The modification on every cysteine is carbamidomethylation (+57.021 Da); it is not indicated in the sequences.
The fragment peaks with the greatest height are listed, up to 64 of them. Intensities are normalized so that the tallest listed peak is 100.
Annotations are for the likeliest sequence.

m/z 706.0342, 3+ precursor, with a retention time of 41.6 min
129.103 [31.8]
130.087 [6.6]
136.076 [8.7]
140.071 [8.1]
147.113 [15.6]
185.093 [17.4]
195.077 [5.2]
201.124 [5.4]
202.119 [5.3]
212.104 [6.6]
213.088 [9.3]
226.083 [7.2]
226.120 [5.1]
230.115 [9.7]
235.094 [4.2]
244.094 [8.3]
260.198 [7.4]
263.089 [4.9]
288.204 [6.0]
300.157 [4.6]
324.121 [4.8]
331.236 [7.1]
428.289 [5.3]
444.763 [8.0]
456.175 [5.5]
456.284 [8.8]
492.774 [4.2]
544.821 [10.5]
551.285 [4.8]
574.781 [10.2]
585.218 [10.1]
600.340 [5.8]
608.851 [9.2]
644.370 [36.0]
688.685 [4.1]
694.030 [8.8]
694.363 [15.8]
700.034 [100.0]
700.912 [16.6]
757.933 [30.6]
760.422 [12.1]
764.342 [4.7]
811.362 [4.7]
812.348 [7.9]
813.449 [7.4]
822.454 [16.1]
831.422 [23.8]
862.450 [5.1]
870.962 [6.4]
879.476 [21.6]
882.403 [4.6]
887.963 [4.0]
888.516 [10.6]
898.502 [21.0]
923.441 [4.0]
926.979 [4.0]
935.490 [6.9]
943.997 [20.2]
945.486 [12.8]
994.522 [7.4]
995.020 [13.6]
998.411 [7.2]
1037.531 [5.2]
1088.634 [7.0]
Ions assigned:
700.034	parent-H2O^3
644.370	y(13)^2
129.103	y(1)-H2O
757.933	y(15)^2
879.476	y(17)^2
943.997	y(18)^2
700.912	y(14)^2
822.454	y(16)^2
147.113	y(1)
995.020	y(19)^2 isotope
760.422	y(8)
888.516	y(9)
544.821	y(11)^2
585.218	b(5)-NH3
230.115	b(2)
213.088	b(2)-NH3
608.851	y(12)^2
244.094	EN internal
444.763	y(9)^2
812.348	b(7)-NH3
813.449	y(16)-H2O^2
994.522	y(19)^2
260.198	y(2)
226.083	EN-H2O internal
331.236	y(3)
1088.634	y(11)
935.490	y(18)-NH3^2
212.104	b(2)-H2O
130.087	y(1)-NH3
870.962	y(17)-NH3^2
600.340	y(12)-NH3^2
456.175	b(4)-NH3
201.124	SI internal
202.119	a(2)
811.362	b(7)-H2O
882.403	b(8)-H2O
Match: QTENENLAQSIKDGTGVAIK
Probability: 99%
Could also be: nothing close
Modified residues: none
Formula: C88H150N26O34
Calculated monoisotopic mass: 2115.0808 Da
Cleavages seen: 14 of 19
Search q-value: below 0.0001
Observed mass: 2115.081 Da

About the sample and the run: Proteins extracted from anaerobic cultures, FASP trypsin digestion (30 kDa filters), desalted; 1 µg peptides on XSelect CSH C18 nanoLC, 90 min gradient, Orbitrap Fusion DDA, HCD MS2 at 30,000 resolution, 5 m/z isolation window. Sample conditions: organism: mouse cecal microbiota; treatment: 100% U-13C glucose labelling; medium: deoxygenated M9 medium with 0.3 g/L sodium thioglycolate; setting: anaerobic incubation. Proteins were digested with trypsin. Peptides were fragmented with HCD and the spectra were recorded on Orbitrap Fusion Lumos.